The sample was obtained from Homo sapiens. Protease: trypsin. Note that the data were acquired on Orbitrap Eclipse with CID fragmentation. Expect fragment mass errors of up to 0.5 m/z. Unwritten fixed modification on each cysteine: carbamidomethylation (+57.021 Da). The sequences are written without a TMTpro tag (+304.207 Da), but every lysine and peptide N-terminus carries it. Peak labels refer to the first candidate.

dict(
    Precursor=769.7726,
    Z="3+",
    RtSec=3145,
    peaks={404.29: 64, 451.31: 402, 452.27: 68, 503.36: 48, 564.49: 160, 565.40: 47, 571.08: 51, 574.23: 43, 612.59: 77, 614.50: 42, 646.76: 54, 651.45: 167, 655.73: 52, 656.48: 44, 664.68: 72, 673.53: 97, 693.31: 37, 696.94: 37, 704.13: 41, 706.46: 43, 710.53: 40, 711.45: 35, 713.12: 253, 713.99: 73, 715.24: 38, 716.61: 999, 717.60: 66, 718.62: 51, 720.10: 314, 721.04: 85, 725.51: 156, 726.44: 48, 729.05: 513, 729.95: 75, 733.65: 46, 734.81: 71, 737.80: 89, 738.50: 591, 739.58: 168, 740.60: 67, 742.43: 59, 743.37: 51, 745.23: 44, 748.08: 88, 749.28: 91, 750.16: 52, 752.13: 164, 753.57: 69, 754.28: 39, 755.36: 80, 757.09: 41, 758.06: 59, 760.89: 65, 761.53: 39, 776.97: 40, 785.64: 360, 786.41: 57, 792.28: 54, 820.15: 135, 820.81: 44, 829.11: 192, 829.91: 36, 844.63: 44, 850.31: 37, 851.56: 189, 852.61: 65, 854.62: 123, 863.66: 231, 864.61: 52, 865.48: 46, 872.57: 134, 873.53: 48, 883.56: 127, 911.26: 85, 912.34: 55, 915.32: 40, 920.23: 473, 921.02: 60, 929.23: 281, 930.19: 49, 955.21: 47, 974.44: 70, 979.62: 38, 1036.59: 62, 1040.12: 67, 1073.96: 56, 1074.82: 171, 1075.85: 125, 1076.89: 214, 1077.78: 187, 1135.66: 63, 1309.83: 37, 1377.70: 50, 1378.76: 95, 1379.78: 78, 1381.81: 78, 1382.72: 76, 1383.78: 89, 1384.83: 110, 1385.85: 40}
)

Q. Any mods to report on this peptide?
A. The answer is no.

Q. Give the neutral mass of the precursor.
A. 2306.296 Da, obtained as 3 × (m/z − 1.00728).

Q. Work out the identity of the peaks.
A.
- 451.31: y1+ +K
- 564.49: y2+ +L
- 651.45: y3+ +S
- 738.50: y4+ +S
- 851.56: y5+ +I
- 979.62: y6+ +Q
- 713.12: y10++
- 725.51: b4+
- 883.56: b6+ +GT
- 729.05: b11++
- 785.64: b12++ +I
- 829.11: b13++ +S
- 872.57: b14++ +S
- 929.23: b15++ +L
- 720.10: b11-H2O++
- 820.15: b13-H2O++
- 863.66: b14-H2O++
- 920.23: b15-H2O++
- 452.27: y1+ 13C
- 565.40: y2+ 13C
- 726.44: b4+ 13C
- 739.58: y4+ 13C
- 852.61: y5+ 13C

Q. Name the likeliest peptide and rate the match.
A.
1) AHVIGTPCSTQISSLK (99%)

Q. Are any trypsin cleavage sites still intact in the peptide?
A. The peptide contains none.

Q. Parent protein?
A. Oligodendrocyte-myelin glycoprotein (OMG, P23515), residues 247 to 262.

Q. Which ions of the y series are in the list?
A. y1, y2, y3, y4, y5, y6 and y10.

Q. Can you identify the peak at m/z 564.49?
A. The ion at m/z 564.49 is y2+, corresponding to the last 2 residues (LK), charge 1+.